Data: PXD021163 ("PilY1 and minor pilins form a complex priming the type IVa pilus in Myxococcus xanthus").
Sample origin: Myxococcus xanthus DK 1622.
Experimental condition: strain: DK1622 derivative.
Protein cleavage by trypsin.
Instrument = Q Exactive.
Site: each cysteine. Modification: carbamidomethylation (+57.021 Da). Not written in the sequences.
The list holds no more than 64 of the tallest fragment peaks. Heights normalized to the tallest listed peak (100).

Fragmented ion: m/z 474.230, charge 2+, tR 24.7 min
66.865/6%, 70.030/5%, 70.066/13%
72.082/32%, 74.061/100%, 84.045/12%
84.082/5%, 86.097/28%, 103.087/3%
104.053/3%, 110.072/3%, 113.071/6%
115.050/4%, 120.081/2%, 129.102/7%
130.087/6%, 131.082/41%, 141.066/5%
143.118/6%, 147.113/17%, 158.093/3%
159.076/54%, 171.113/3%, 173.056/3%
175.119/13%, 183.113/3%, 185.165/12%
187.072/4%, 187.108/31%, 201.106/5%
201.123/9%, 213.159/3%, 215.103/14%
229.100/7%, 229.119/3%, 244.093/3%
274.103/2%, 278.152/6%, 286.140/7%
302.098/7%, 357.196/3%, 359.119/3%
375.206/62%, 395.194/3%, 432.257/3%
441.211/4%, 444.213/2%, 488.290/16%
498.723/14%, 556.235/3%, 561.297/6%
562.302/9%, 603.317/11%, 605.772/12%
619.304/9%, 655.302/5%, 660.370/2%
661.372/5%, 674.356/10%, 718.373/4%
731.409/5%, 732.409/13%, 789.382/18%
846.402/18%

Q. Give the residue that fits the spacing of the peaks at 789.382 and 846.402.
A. The spacing comes out at 57.020. That corresponds to glycine (G), residue mass 57.021.

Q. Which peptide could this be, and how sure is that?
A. TGN(deam)ADLPMK
Confidence: firm
Not ruled out: none found

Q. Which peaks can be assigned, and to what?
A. 70.066 -> immonium P; 74.061 -> a(1); 84.082 -> immonium K-NH3; 86.097 -> immonium L/I; 104.053 -> immonium M; 129.102 -> y(1)-H2O; 130.087 -> y(1)-NH3; 131.082 -> a(2); 141.066 -> b(2)-H2O; 147.113 -> y(1); 159.076 -> b(2); 173.056 -> internal GN(deam); 187.072 -> internal N(deam)A; 201.106 -> internal PM-CO; 201.123 -> internal DL-CO; 229.100 -> internal PM; 229.119 -> internal DL; 244.093 -> internal GN(deam)A; 274.103 -> b(3); 278.152 -> y(2); 302.098 -> internal N(deam)AD; 357.196 -> y(3)-H2O; 359.119 -> internal GN(deam)AD; 375.206 -> y(3); 395.194 -> y(7)²⁺; 488.290 -> y(4); 603.317 -> y(5); 674.356 -> y(6); 789.382 -> y(7); 846.402 -> y(8)

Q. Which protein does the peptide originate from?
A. Superoxide dismutase (sodB, Q1D2Y6), residues 138 to 146.

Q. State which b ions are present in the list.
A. b2 and b3.

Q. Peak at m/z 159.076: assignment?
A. The ion at m/z 159.076 is b(2), corresponding to the first 2 residues (TG), charge 1+.

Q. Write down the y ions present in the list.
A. y1, y2, y3, y4, y5, y6, y7 and y8.